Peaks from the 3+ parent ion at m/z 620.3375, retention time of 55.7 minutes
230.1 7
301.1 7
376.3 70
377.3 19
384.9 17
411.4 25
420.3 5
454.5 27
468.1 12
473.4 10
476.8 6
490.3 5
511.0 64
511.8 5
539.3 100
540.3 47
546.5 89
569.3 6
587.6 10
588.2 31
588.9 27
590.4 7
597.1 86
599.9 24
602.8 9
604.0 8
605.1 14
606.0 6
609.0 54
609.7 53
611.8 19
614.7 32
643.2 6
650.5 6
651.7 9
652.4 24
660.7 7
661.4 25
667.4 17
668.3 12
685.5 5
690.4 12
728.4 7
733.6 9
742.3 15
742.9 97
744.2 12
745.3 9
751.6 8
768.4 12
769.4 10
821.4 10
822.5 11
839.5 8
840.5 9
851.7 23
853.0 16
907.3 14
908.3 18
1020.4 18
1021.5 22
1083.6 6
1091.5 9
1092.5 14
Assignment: (tmt)-EQEQYIATQYK(tmt)
Estimated confidence: very strong, 99%
Molecular formula: C78[13C]8H133N17[15N]2O26 | Calculated monoisotopic mass: 1857.9878 Da | From protein: Coiled-coil domain-containing protein 18 (CCDC18, Q5T9S5) | Location: 1117-1127 | Protein's organism: Homo sapiens | Precursor neutral mass: 1857.991 Da | Stretches of unproven order: E1-Q4
Fragment assignments: y1 = 376.3 | y1 isotope = 377.3 | y4++ = 384.9 | y5++ = 420.3 | b5++ = 454.5 | y6++ = 476.8 | b6++ = 511.0 | y2 = 539.3 | y2 isotope = 540.3 | b7++ = 546.5 | a3 = 588.2 | b8++ = 597.1 | prec-H2O+++ = 614.7 | b9++ = 660.7 | y3 = 667.4 | b10-H2O++ = 733.6 | b4 = 744.2 | y4 = 768.4 | y5 = 839.5 | b5 = 907.3 | b6 = 1020.4 | b7 = 1091.5

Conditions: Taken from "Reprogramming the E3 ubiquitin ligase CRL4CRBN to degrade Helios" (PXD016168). Organism of origin: Homo sapiens. Conditions of this sample: run type: fraction series; strain: Jurkat; material: cells; health: T-cell acute lymphoblastic leukemia cell line; time: 4 hours; tmt channels: vehicle (DMSO) x3, ALV1 1 µM, ALV2 1 µM; fraction: 5. Protease: trypsin. Which instrument and fragmentation? Orbitrap Fusion Lumos and CID. MS2 resolution: low (0.5 m/z tolerance).